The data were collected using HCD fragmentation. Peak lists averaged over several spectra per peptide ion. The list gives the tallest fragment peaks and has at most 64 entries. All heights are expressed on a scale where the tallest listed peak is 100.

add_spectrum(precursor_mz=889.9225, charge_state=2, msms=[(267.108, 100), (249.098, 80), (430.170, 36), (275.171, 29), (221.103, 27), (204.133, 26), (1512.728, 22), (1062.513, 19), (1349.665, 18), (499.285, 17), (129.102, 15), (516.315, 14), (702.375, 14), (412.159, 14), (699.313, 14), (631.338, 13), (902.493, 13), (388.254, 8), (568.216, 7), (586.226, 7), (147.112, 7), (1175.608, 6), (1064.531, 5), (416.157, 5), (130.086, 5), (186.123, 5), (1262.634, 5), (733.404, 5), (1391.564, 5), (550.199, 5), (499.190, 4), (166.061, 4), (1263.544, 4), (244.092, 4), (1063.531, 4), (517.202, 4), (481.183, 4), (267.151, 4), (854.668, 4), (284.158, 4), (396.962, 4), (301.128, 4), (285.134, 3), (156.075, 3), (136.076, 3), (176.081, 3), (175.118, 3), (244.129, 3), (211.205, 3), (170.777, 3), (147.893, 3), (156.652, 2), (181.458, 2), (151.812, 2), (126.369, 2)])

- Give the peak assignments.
  147.112	y1 +K
204.133	y2 +G
275.171	y3 +A
388.254	y4 +L
516.315	y5 +Q
631.338	y6 +D
702.375	y7 +A
902.493	y9 +SL
1062.513	y10 +C[+57.0215]
1175.608	y11 +L
1262.634	y12 +S
1349.665	y13 +S
1512.728	y14 +Y
267.108	b2 +EH
430.170	b3 +Y
517.202	b4 +S
129.102	y1-H2O
130.086	y1-NH3
186.123	y2-H2O
499.285	y5-NH3
249.098	b2-H2O
412.159	b3-H2O
499.190	b4-H2O
586.226	b5-H2O
699.313	b6-H2O
244.092	internal-DQ
301.128	internal-HY
136.076	imm(Y)
1063.531	y10 13C
1064.531	y10 13C2

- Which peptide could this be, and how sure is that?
  EHYSSLC[+57.0215]SLADQLAGK, near certain, 99%

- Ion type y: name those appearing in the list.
  y1, y2, y3, y4, y5, y6, y7, y9, y10, y11, y12, y13 and y14.